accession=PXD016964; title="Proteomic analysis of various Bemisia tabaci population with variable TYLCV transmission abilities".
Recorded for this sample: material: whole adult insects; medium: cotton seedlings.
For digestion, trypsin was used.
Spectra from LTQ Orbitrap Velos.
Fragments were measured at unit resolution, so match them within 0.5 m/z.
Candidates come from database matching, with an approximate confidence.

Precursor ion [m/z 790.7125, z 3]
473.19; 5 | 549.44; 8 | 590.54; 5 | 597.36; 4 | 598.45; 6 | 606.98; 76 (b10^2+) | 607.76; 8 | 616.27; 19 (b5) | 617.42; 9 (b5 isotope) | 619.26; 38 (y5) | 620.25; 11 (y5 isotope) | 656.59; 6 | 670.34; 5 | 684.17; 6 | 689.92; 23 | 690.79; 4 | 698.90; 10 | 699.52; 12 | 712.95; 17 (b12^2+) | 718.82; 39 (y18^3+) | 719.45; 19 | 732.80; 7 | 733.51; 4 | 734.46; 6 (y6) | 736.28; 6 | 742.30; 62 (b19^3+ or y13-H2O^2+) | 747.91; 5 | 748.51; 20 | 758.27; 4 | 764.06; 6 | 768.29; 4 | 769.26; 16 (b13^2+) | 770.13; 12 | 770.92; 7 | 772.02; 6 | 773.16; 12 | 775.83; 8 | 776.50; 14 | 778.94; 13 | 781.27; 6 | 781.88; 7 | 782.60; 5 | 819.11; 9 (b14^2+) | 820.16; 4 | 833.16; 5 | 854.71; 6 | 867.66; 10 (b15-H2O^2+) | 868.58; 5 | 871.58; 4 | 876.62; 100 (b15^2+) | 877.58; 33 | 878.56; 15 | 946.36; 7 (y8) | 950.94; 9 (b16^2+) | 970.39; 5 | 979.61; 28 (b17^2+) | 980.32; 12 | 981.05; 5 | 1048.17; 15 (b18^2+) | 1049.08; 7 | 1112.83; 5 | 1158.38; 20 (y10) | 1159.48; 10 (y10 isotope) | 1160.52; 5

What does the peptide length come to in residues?
Peptide length = 20 residues.

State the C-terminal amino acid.
Lysine (K)

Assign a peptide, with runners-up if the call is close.
TDRQDRPVEDVIIVDC(mmts)GHEK
Assignment confidence: secure, 99%

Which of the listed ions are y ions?
y5, y6, y8, y10 and y18.

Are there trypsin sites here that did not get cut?
missed=1; after R3.

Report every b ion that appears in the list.
b5, b10, b12, b13, b14, b15, b16, b17 and b18.